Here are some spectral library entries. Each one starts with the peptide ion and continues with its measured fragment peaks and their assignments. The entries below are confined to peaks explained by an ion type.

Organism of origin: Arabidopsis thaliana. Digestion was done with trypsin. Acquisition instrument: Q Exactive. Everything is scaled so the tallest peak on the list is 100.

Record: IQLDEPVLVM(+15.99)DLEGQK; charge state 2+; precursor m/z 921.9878
m/z: 129.103 | relInt: 20 | ion: y1-H2O
m/z: 130.087 | relInt: 8 | ion: y1-NH3
m/z: 147.113 | relInt: 13 | ion: y1
m/z: 214.156 | relInt: 9 | ion: a2
m/z: 225.125 | relInt: 27 | ion: b2-NH3
m/z: 242.151 | relInt: 100 | ion: b2
m/z: 310.214 | relInt: 11 | ion: PVL internal
m/z: 326.172 | relInt: 5 | ion: EPV internal
m/z: 332.195 | relInt: 13 | ion: y3
m/z: 340.152 | relInt: 9 | ion: LDE-H2O internal
m/z: 355.237 | relInt: 12 | ion: b3
m/z: 357.179 | relInt: 9 | ion: QLD internal
m/z: 358.163 | relInt: 15 | ion: LDE internal
m/z: 441.202 | relInt: 5 | ion: DEPV internal
m/z: 461.239 | relInt: 10 | ion: y4
m/z: 470.267 | relInt: 12 | ion: b4
m/z: 486.222 | relInt: 13 | ion: QLDE internal
m/z: 574.325 | relInt: 16 | ion: y5
m/z: 599.311 | relInt: 8 | ion: b5
m/z: 622.838 | relInt: 9 | ion: y11^2
m/z: 671.347 | relInt: 7 | ion: y6-H2O
m/z: 689.353 | relInt: 12 | ion: y6
m/z: 772.387 | relInt: 17 | ion: y7-CH4SO
m/z: 836.388 | relInt: 26 | ion: y7
m/z: 871.459 | relInt: 15 | ion: y8-CH4SO
m/z: 913.484 | relInt: 8 | ion: precursor-NH3^2
m/z: 935.457 | relInt: 20 | ion: y8
m/z: 984.545 | relInt: 12 | ion: y9-CH4SO
m/z: 1048.542 | relInt: 25 | ion: y9
m/z: 1147.605 | relInt: 6 | ion: y10
m/z: 1180.667 | relInt: 48 | ion: y11-CH4SO
m/z: 1244.664 | relInt: 56 | ion: y11
m/z: 1309.705 | relInt: 7 | ion: y12-CH4SO
m/z: 1373.705 | relInt: 8 | ion: y12
m/z: 1424.734 | relInt: 12 | ion: y13-CH4SO
m/z: 1488.741 | relInt: 14 | ion: y13
m/z: 1537.826 | relInt: 13 | ion: y14-CH4SO
m/z: 1601.824 | relInt: 14 | ion: y14
Assignment confidence: very high, 99%

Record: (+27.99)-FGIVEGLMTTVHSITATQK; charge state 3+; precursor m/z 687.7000
m/z: 120.082 | relInt: 6 | ion: imm. F
m/z: 129.103 | relInt: 13 | ion: y1-H2O
m/z: 130.087 | relInt: 8 | ion: y1-NH3
m/z: 143.119 | relInt: 13 | ion: GI-CO internal
m/z: 147.114 | relInt: 14 | ion: y1
m/z: 148.076 | relInt: 3 | ion: a1
m/z: 171.114 | relInt: 4 | ion: GI internal
m/z: 176.072 | relInt: 5 | ion: b1
m/z: 187.072 | relInt: 8 | ion: EG internal
m/z: 201.125 | relInt: 15 | ion: TV internal
m/z: 215.084 | relInt: 3 | ion: b2-H2O
m/z: 229.120 | relInt: 19 | ion: VE internal
m/z: 230.116 | relInt: 5 | ion: TQ internal
m/z: 233.094 | relInt: 16 | ion: b2
m/z: 257.162 | relInt: 8 | ion: y2-H2O
m/z: 258.145 | relInt: 11 | ion: y2-NH3
m/z: 275.173 | relInt: 9 | ion: y2
m/z: 286.141 | relInt: 31 | ion: VEG internal
m/z: 302.157 | relInt: 3 | ion: GLM internal
m/z: 318.183 | relInt: 71 | ion: a3
m/z: 328.168 | relInt: 7 | ion: b3-H2O
m/z: 338.182 | relInt: 4 | ion: TVH internal
m/z: 346.178 | relInt: 100 | ion: b3
m/z: 376.221 | relInt: 16 | ion: y3
m/z: 399.227 | relInt: 9 | ion: GIVE internal
m/z: 403.203 | relInt: 4 | ion: GLMT internal
m/z: 431.200 | relInt: 3 | ion: EGLM internal
m/z: 434.237 | relInt: 3 | ion: y8-H2O^2
m/z: 439.235 | relInt: 4 | ion: TTVH internal
m/z: 443.246 | relInt: 12 | ion: y8^2
m/z: 445.247 | relInt: 25 | ion: b4
m/z: 447.259 | relInt: 10 | ion: y4
m/z: 543.302 | relInt: 5 | ion: y10^2
m/z: 548.307 | relInt: 22 | ion: y5
m/z: 574.291 | relInt: 4 | ion: b5
m/z: 584.825 | relInt: 3 | ion: y11-H2O^2
m/z: 585.315 | relInt: 5 | ion: y11-NH3^2
m/z: 593.829 | relInt: 15 | ion: y11^2
m/z: 613.304 | relInt: 5 | ion: b6-H2O
m/z: 631.312 | relInt: 7 | ion: b6
m/z: 650.347 | relInt: 6 | ion: y12-H2O^2
m/z: 659.349 | relInt: 21 | ion: y12^2
m/z: 661.392 | relInt: 9 | ion: y6
m/z: 715.893 | relInt: 6 | ion: y13^2
m/z: 730.414 | relInt: 4 | ion: y7-H2O
m/z: 735.397 | relInt: 7 | ion: y14-H2O^2
m/z: 744.403 | relInt: 37 | ion: b7
m/z: 748.424 | relInt: 35 | ion: y7
m/z: 799.919 | relInt: 16 | ion: y15-H2O^2
m/z: 808.924 | relInt: 28 | ion: y15^2
m/z: 849.454 | relInt: 6 | ion: y16-H2O^2
m/z: 858.460 | relInt: 29 | ion: y16^2
m/z: 867.477 | relInt: 8 | ion: y8-H2O
m/z: 885.484 | relInt: 58 | ion: y8
m/z: 984.554 | relInt: 22 | ion: y9
m/z: 1085.600 | relInt: 23 | ion: y10
m/z: 1186.649 | relInt: 28 | ion: y11
m/z: 1317.691 | relInt: 15 | ion: y12
m/z: 1487.804 | relInt: 3 | ion: y14
Assignment confidence: high, 90%

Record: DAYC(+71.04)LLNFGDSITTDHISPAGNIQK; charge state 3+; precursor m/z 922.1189
m/z: 120.082 | relInt: 11 | ion: imm. F
m/z: 129.103 | relInt: 11 | ion: y1-H2O
m/z: 130.087 | relInt: 5 | ion: y1-NH3
m/z: 136.077 | relInt: 100 | ion: imm. Y
m/z: 147.114 | relInt: 8 | ion: y1
m/z: 159.077 | relInt: 11 | ion: a2
m/z: 187.072 | relInt: 16 | ion: b2
m/z: 228.135 | relInt: 9 | ion: LN internal
m/z: 234.125 | relInt: 7 | ion: NF-CO internal
m/z: 257.162 | relInt: 14 | ion: y2-H2O
m/z: 258.146 | relInt: 15 | ion: y2-NH3
m/z: 260.144 | relInt: 23 | ion: C(+71.04)L-CO internal
m/z: 262.121 | relInt: 6 | ion: NF internal
m/z: 275.173 | relInt: 18 | ion: y2
m/z: 285.158 | relInt: 9 | ion: GNI internal
m/z: 288.140 | relInt: 16 | ion: C(+71.04)L internal
m/z: 310.122 | relInt: 10 | ion: YC(+71.04)-CO internal
m/z: 332.124 | relInt: 3 | ion: b3-H2O
m/z: 338.118 | relInt: 10 | ion: YC(+71.04) internal
m/z: 340.164 | relInt: 3 | ion: PAGN internal
m/z: 350.136 | relInt: 19 | ion: b3
m/z: 388.258 | relInt: 7 | ion: y3
m/z: 401.224 | relInt: 11 | ion: C(+71.04)LL internal
m/z: 496.188 | relInt: 6 | ion: a4
m/z: 524.184 | relInt: 8 | ion: b4
m/z: 559.322 | relInt: 16 | ion: y5
m/z: 609.278 | relInt: 3 | ion: a5
m/z: 637.271 | relInt: 8 | ion: b5
m/z: 691.362 | relInt: 11 | ion: y13^2
m/z: 727.415 | relInt: 48 | ion: y7
m/z: 791.421 | relInt: 16 | ion: y15^2
m/z: 797.426 | relInt: 3 | ion: y8-NH3
m/z: 814.447 | relInt: 63 | ion: y8
m/z: 848.935 | relInt: 7 | ion: y16^2
m/z: 877.445 | relInt: 42 | ion: y17^2
m/z: 927.529 | relInt: 14 | ion: y9
m/z: 942.467 | relInt: 5 | ion: y18-NH3^2
m/z: 950.982 | relInt: 29 | ion: y18^2
m/z: 999.495 | relInt: 14 | ion: y19-NH3^2
m/z: 1008.003 | relInt: 39 | ion: y19^2
m/z: 1011.473 | relInt: 6 | ion: b8
m/z: 1112.565 | relInt: 3 | ion: y21-NH3^2
m/z: 1121.082 | relInt: 11 | ion: y21^2
m/z: 1179.617 | relInt: 12 | ion: y11
m/z: 1208.104 | relInt: 3 | ion: y22^2
m/z: 1208.601 | relInt: 6 | ion: y22^2 iso1
m/z: 1280.658 | relInt: 14 | ion: y12
m/z: 1381.718 | relInt: 28 | ion: y13
m/z: 1494.792 | relInt: 3 | ion: y14
m/z: 1581.832 | relInt: 7 | ion: y15
m/z: 1753.868 | relInt: 7 | ion: y17
Assignment confidence: high, 90%